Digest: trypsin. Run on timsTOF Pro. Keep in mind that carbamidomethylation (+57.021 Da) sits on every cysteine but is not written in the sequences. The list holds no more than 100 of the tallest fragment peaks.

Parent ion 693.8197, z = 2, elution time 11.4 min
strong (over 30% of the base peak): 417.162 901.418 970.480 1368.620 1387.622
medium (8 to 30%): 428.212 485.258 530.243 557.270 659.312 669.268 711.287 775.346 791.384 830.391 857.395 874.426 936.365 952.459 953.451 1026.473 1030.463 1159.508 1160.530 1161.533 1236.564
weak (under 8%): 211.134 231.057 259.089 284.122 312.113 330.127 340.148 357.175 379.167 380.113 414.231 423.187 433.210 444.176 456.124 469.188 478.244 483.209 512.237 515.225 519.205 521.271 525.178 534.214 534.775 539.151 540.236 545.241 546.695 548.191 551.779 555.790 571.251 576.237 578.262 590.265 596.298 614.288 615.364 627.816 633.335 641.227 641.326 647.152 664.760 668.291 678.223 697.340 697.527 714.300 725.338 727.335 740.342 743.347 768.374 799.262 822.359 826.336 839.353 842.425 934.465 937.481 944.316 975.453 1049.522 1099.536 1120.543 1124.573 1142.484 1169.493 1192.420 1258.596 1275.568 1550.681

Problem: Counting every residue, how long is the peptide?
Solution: Residue count: 13.

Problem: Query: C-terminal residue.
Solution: D, aspartate.

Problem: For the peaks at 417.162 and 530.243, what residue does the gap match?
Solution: A gap of 113.081 fits leucine or isoleucine (L/I), residue mass 113.084.

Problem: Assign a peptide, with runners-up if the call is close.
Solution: QVEEAGDKLPADD
Certainty: 99%

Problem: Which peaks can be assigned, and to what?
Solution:
417.162	y(4)
530.243	y(5)
830.391	y(8)
901.418	y(9)
1030.463	y(10)
1159.508	y(11)
357.175	b(3)
857.395	b(8)
970.480	b(9)
231.057	y(2)-H2O
512.237	y(5)-H2O
1142.484	y(11)-NH3
571.251	y(11)-H2O²⁺
340.148	b(3)-NH3
469.188	b(4)-NH3
711.287	b(7)-H2O
952.459	b(9)-H2O
953.451	b(9)-NH3
1049.522	b(10)-H2O
1236.564	b(12)-NH3
284.122	int(PAD)
330.127	int(EEA)
414.231	int(GDKL)

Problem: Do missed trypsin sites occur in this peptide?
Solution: Uncut after K8; total 1.

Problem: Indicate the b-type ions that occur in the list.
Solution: b3, b8 and b9.

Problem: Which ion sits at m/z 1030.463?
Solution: You are looking at y(10) at m/z 1030.463, which corresponds to the last 10 residues (EAGDKLPADD), charge 1+.

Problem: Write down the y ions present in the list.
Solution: y4, y5, y8, y9, y10 and y11.